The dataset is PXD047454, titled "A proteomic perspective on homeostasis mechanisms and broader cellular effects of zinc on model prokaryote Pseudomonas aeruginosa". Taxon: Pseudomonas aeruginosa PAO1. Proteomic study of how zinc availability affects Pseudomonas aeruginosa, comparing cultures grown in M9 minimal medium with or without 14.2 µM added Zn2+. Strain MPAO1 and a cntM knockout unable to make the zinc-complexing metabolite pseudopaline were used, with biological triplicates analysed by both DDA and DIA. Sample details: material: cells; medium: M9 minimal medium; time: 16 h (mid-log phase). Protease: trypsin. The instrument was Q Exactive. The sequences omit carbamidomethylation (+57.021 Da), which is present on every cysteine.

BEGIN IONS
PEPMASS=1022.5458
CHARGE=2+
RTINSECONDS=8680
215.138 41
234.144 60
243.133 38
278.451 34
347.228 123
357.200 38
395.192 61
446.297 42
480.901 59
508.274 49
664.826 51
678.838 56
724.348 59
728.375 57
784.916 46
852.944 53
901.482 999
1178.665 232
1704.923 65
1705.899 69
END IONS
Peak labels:
y16 2+	901.48
y3	347.23
y15	1704.92
internal PPAE	395.19
y2	234.14
y15 2+	852.94
b5	508.27
y4	446.30
a2	215.14
b2	243.13
Interpretation: ELPPAELTDFKEEVVLSK (90%)
Formula: C93H150N20O31 | Precursor mass error: -0.3 ppm | Bond coverage: 6 of 17 | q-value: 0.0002 | Source protein: Outer membrane protein assembly factor BamB (bamB, Q9HXJ7) | Protein positions: 26-43 | Precursor neutral mass: 2043.077 Da | Order taken from the database: E1-L2, P4-A5, E6-V14, S17-K18